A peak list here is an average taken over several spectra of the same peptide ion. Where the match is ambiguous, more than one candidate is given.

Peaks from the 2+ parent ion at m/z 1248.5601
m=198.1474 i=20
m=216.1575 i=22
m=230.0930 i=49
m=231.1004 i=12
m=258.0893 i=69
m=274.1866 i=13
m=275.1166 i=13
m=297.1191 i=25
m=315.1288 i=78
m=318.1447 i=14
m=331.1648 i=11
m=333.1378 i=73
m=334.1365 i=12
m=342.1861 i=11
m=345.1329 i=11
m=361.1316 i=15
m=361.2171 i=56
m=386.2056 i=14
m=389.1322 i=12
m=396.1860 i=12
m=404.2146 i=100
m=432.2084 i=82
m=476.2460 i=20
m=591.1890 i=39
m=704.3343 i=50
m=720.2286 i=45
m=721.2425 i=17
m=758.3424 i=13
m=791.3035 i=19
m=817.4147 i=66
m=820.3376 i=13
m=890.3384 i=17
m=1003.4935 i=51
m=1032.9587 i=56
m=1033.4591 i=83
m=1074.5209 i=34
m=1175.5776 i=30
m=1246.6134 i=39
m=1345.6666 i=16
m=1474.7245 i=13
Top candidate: TSSGVPC(cam)MSDEVATAWLNNN(deam)SVR 95%
Mods: carbamidomethylation on C7 and deamidation on N20
Formula: C102H162N30O39S2
Calculated mass: 2495.1057 Da
Cleavages seen: 13 of 22
Residues the ladder does not order: T1-G4, P6-M8, S9-D10, E11-V12, V22-R23
Peaks accounted for:
m=198.1474 i=20 unknown
m=216.1575 i=22 unknown
m=230.0930 i=49 int(PC(cam)-CO)
m=231.1004 i=12 int(PC(cam)-CO) iso1
m=258.0893 i=69 int(PC(cam))
m=274.1866 i=13 y2
m=275.1166 i=13 unknown
m=297.1191 i=25 unknown
m=315.1288 i=78 b4-H2O
m=318.1447 i=14 unknown
m=331.1648 i=11 int(SSGV)
m=333.1378 i=73 b4
m=334.1365 i=12 b4 iso1
m=342.1861 i=11 unknown
m=345.1329 i=11 unknown
m=361.1316 i=15 unknown
m=361.2171 i=56 y3
m=386.2056 i=14 unknown
m=389.1322 i=12 int(PC(cam)M)
m=396.1860 i=12 unknown
m=404.2146 i=100 a5
m=432.2084 i=82 b5
m=476.2460 i=20 y4
m=591.1890 i=39 int(PC(cam)MSD)
m=704.3343 i=50 y6
m=720.2286 i=45 int(PC(cam)MSDE)
m=721.2425 i=17 int(PC(cam)MSDE) iso1
m=758.3424 i=13 unknown
m=791.3035 i=19 unknown
m=817.4147 i=66 y7
m=820.3376 i=13 b8
m=890.3384 i=17 unknown
m=1003.4935 i=51 y8
m=1032.9587 i=56 y18++
m=1033.4591 i=83 y18++ iso1
m=1074.5209 i=34 y9
m=1175.5776 i=30 y10
m=1246.6134 i=39 y11
m=1345.6666 i=16 unknown
m=1474.7245 i=13 y13

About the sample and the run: The sample is from Zea mays. Fragment ions were generated by CID.